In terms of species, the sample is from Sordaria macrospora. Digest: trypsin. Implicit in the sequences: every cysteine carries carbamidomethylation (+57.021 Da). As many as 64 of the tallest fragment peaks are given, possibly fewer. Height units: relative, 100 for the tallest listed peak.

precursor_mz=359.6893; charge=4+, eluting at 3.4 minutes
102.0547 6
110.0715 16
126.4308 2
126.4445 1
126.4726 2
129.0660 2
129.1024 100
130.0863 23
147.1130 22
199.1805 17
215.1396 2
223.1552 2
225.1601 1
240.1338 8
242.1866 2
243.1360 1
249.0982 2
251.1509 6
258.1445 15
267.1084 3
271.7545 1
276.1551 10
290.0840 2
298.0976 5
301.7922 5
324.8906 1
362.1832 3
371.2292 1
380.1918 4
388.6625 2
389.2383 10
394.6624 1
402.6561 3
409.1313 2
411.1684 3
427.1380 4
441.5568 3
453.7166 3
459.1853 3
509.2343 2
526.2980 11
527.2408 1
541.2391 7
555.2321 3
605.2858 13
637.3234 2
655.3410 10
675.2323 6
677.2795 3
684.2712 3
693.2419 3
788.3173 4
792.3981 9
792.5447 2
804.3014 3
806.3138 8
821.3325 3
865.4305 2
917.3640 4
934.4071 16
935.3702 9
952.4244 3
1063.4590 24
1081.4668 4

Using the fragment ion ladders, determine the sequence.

Neutral precursor mass: 1434.728 Da, from m/z 359.6893 at charge 4+.

y ladder, starting at 19.018 for water plus a proton, read from the C-terminus:
y1 147.1130: +128.0952 = K
y2 276.1551: +129.0421 = E
y3 389.2383: +113.0832 = L/I
y4 526.2980: +137.0597 = H
y5 655.3410: +129.0430 = E
y6 792.3981: +137.0571 = H
y7 952.4244: +160.0263 = C(+57.02)
y8 1081.4668: +129.0424 = E
Gap from the last y ion to MH+: 354.27 = a gap, left open

The steps fix <354.27>ECHEHLEK, where a mass stands for residues that they leave open. Read L as L or I.

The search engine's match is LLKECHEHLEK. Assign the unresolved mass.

The gap of 354.27 is LLK, calculated 354.263.
The whole peptide comes to 1434.729 Da, against 1434.728 measured.

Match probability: 0.99
Identified fragments:
- 102.05: immonium E
- 110.07: immonium H
- 129.10: y1-H2O
- 130.09: y1-NH3
- 147.11: y1
- 199.18: a2
- 223.16: internal-HL-CO
- 242.19: internal-LK
- 249.10: internal-HE-H2O
- 251.15: internal-HL
- 258.14: y2-H2O
- 267.11: internal-HE
- 276.16: y2
- 298.10: internal-CH
- 362.18: internal-EHL-H2O
- 371.23: y3-H2O
- 380.19: internal-EHL
- 389.24: y3
- 409.13: internal-ECH-H2O
- 427.14: internal-ECH
- 441.56: y10 3+
- 509.23: internal-EHLE
- 526.30: y4
- 541.24: y8 2+
- 555.23: internal-KECH
- 605.29: y9 2+
- 637.32: y5-H2O
- 655.34: y5
- 792.40: y6
- 952.42: y7
- 1063.46: y8-H2O
- 1081.47: y8